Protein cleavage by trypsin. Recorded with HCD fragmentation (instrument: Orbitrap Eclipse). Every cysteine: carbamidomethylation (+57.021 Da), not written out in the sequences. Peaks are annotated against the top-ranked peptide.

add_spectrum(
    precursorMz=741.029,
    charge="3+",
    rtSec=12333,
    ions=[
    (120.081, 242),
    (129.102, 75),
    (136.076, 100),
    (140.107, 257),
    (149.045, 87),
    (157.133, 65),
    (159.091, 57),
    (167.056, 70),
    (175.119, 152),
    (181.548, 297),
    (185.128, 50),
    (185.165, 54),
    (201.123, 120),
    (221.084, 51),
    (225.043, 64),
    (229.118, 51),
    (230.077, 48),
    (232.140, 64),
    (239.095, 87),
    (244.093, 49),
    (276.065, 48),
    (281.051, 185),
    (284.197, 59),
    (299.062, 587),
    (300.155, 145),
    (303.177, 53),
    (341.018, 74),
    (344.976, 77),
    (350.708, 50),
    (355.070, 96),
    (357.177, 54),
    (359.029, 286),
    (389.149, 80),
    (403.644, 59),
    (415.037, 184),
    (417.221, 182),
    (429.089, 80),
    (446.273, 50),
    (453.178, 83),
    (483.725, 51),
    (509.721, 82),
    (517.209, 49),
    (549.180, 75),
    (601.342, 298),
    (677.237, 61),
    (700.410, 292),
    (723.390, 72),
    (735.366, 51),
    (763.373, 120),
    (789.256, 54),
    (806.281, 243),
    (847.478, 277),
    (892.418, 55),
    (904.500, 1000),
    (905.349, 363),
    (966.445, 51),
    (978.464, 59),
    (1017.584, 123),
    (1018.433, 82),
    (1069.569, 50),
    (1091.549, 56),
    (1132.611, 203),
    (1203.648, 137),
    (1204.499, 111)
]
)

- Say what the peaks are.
    175.119 y1
  232.140 y2
  303.177 y3
  417.221 y4
  601.342 y5
  700.410 y6
  350.708 y6++
  847.478 y7
  904.500 y8
  1017.584 y9
  1132.611 y10
  1203.648 y11
  276.065 b2
  389.149 b3
  549.180 b4
  677.237 b5
  806.281 b6
  905.349 b7
  1018.433 b8
  1204.499 b10
  789.256 b6-NH3
  157.133 internal LA-CO
  185.128 internal LA
  201.123 internal DL-CO
  229.118 internal DL
  284.197 internal VK[Propionyl]
  300.155 internal LAD
  357.177 internal QEV
  517.209 internal DLCQ
  120.081 imm F

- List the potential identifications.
  CDLCQEVLADIGFVK[Propionyl]NAGR
Certainty: highly likely, 90%

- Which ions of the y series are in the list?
  y1, y2, y3, y4, y5, y6, y7, y8, y9, y10 and y11.

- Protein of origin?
  LIM and senescent cell antigen-like-containing domain protein 1 (LIMS1, P48059, Homo sapiens), residues 97 to 115 (other genes whose proteins hold it: 1).

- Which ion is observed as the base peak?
  The ion y8 gives the peak at m/z 904.500; it corresponds to the last 8 residues (GFVKNAGR), charge 1+.